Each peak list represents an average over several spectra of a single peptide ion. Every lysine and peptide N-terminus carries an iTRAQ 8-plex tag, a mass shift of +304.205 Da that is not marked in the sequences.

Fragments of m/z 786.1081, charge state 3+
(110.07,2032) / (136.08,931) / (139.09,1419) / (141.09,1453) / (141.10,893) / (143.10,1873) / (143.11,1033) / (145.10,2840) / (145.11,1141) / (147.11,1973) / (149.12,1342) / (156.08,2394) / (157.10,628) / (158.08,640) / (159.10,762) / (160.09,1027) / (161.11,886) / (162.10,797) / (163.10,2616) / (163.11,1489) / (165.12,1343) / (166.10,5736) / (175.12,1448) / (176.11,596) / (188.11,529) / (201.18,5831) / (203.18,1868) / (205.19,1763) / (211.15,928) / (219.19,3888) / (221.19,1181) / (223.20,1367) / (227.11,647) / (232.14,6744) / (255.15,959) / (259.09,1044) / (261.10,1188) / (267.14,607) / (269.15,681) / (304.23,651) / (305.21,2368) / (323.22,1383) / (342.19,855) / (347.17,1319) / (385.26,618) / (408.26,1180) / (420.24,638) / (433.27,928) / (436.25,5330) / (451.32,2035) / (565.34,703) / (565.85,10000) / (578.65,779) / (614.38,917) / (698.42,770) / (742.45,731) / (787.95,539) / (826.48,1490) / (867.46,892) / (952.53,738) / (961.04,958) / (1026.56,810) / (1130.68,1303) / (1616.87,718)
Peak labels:
m/z 451.32: y1
m/z 614.38: y2
m/z 742.45: y4
m/z 961.04: y12^2
m/z 436.25: b1
m/z 420.24: y5-NH3^2
m/z 952.53: y12-NH3^2
m/z 408.26: a1
m/z 136.08: imm Y
m/z 305.21: intact tag
Proposed peptide: MPYKGSVENGAYK
Confidence: probable, 90%
Modifications: only the fixed ones
Formula: C85[13C]21H170N25[15N]3O29S
Matched intensity: 15%
Protein match: Outer membrane protein A (ompA, P0A910)
Location: 82-94
Protein's organism: Escherichia coli
Residues the ladder does not order: P2-N9, G10-A11

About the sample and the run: Material from Escherichia coli was analysed. The fragments were produced by HCD.